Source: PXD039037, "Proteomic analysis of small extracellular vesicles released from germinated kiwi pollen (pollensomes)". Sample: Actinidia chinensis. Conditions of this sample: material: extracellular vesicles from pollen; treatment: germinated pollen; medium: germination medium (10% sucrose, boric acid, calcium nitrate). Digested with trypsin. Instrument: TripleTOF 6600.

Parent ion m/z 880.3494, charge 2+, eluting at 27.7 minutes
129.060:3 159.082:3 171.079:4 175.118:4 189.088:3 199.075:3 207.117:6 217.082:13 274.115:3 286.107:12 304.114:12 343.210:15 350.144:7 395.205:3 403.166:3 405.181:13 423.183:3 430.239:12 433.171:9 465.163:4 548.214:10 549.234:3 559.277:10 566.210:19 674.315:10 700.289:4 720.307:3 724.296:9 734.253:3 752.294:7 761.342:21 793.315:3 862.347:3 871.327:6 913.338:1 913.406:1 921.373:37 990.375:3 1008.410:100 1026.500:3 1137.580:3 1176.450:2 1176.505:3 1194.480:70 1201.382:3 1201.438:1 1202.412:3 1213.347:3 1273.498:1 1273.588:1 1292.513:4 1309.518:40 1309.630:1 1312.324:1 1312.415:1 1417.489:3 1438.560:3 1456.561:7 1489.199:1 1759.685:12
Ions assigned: {"y1 +R": 175.118, "y3 +PA": 343.210, "y4 +S": 430.239, "y5 +E": 559.277, "y6 +D": 674.315, "y7 +S": 761.342, "y8 +C[+57.0215]": 921.373, "y9 +S": 1008.410, "y10 +W": 1194.480, "y11 +D": 1309.518, "y12 +F": 1456.561, "b2 +TD": 217.082, "b3 +S": 304.114, "b5 +FD": 566.210, "b6 +W": 752.294, "b12": 1417.489, "y9-H2O": 990.375, "y12-H2O": 1438.560, "b2-H2O": 199.075, "b3-H2O": 286.107, "b4-H2O": 433.171, "a2": 189.088, "a6": 724.296, "precursor-H2O²⁺": 871.327, "precursor": 1759.685, "internal DSFD": 465.163}
Best hit: TDSFDWSC[+57.0215]SDESPAR [0.99]
PTMs: carbamidomethylation on C8; Calculated mass: 1758.6791 Da; Neutral mass: 1758.684 Da; Order taken from the database: T1-D2, P13-A14